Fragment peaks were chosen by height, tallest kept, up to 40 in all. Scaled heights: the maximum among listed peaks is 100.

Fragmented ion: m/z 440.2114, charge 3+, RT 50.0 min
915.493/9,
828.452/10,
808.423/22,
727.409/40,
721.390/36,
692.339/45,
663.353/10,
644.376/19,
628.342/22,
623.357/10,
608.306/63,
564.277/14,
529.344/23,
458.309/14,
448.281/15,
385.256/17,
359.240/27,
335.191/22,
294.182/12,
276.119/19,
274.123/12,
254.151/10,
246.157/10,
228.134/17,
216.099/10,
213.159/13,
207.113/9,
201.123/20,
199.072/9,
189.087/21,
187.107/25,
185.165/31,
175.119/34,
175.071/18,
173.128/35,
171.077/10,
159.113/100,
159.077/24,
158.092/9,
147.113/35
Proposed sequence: GTLQHC[Carbamidomethyl]DFNVK [0.90]
Bonds covered: 3 of 10
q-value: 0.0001
Source protein: Apolipoprotein B-100 (Apob, Q7TMA5)
Residues: 3880-3890
Precursor neutral mass: 1317.612 Da
Order taken from the database: G1-T2, L3-D7, F8-V10
Interpreted peaks:
915.493/9 (unknown),
828.452/10 (unknown),
808.423/22 (unknown),
727.409/40 (unknown),
721.390/36 (unknown),
692.339/45 (unknown),
663.353/10 (unknown),
644.376/19 (unknown),
628.342/22 (unknown),
623.357/10 (unknown),
608.306/63 (unknown),
564.277/14 (unknown),
529.344/23 (unknown),
458.309/14 (unknown),
448.281/15 (unknown),
385.256/17 (unknown),
359.240/27 (unknown),
335.191/22 (unknown),
294.182/12 (unknown),
276.119/19 (unknown),
274.123/12 (unknown),
254.151/10 (y4 2+),
246.157/10 (unknown),
228.134/17 (unknown),
216.099/10 (unknown),
213.159/13 (unknown),
207.113/9 (unknown),
201.123/20 (unknown),
199.072/9 (unknown),
189.087/21 (unknown),
187.107/25 (unknown),
185.165/31 (unknown),
175.119/34 (unknown),
175.071/18 (unknown),
173.128/35 (unknown),
171.077/10 (unknown),
159.113/100 (unknown),
159.077/24 (b2),
158.092/9 (unknown),
147.113/35 (y1)

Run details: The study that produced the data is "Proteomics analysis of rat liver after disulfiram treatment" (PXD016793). The sample under study is from Rattus norvegicus. The sample: strain: Sprague-Dawley; material: liver; treatment: disulfiram; dose: 100 mg/kg body weight; medium: standard diet; time: 12 weeks. The protein sample was treated with trypsin for digestion. Fragmentation by HCD; spectra measured on Q Exactive.